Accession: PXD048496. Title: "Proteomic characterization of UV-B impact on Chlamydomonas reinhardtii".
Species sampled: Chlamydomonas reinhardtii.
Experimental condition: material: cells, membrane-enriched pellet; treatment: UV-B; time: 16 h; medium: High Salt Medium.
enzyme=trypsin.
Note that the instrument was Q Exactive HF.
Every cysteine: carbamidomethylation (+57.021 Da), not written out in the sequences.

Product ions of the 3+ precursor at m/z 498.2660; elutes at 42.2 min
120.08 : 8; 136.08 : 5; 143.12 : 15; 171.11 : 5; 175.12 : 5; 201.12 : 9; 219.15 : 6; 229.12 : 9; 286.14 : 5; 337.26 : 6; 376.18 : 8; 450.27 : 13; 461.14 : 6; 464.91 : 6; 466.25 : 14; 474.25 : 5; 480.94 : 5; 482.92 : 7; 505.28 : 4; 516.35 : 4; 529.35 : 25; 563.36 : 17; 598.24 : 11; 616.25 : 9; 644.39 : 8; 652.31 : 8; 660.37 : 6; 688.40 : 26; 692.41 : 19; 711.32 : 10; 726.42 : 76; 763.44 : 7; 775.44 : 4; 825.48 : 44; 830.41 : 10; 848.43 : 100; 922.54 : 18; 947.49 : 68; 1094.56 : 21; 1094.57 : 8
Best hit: GLDLFVCGDQIKK (prob. 99%)
Mods: only the fixed ones
Molecular formula: C66H109N17O20S
Backbone bonds with an ion: 7 of 12
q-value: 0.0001
Protein: aspartate-semialdehyde dehydrogenase (CHLRE_09g389689v5, A8J173)
Residues: 344-356
Taxon: Chlamydomonas reinhardtii
Fragment ions:
Imm-F 120.08
a2 143.12
b2 171.11
b3 286.14
int. DLF 376.18
int. CGDQ 461.14
y8^2 474.25
y4 516.35
y6 688.40
y7-H2O 830.41
y7 848.43
y8 947.49
y9 1094.57
Probable co-eluting peptide: APVYIGFVK/2 at m/z 497.29, with y4 450.27, y5 563.36, y6 726.42, y7 825.48, y8 922.54